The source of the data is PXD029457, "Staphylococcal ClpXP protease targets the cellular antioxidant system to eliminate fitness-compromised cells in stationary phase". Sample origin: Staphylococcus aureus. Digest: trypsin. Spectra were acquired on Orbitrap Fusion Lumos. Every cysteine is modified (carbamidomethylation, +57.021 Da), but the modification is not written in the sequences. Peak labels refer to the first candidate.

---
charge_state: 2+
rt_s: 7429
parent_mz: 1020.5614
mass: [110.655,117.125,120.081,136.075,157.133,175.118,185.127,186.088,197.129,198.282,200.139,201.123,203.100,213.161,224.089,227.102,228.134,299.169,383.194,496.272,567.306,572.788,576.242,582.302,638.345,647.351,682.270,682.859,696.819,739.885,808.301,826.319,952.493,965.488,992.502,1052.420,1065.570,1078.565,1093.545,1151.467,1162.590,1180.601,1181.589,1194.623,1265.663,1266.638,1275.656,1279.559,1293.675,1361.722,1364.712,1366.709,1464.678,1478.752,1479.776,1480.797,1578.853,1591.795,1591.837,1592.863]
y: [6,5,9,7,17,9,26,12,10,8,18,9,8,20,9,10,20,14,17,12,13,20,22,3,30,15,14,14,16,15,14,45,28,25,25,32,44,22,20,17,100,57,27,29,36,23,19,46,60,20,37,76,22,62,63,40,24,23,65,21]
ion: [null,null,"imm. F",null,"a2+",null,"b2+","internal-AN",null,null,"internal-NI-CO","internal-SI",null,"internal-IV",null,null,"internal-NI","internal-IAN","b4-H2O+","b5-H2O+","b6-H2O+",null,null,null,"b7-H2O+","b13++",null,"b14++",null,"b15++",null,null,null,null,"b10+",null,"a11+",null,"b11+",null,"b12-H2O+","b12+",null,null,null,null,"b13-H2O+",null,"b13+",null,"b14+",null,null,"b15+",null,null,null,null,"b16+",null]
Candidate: ALESIAAAHQTSIANIVLAF
Confidence in the match: toss-up, 45%
Other possibilities: ALESLAAAHQTSIANIVLAF (toss-up, 45%); something else (long shot, 10%)
Observed mass: 2039.108 Da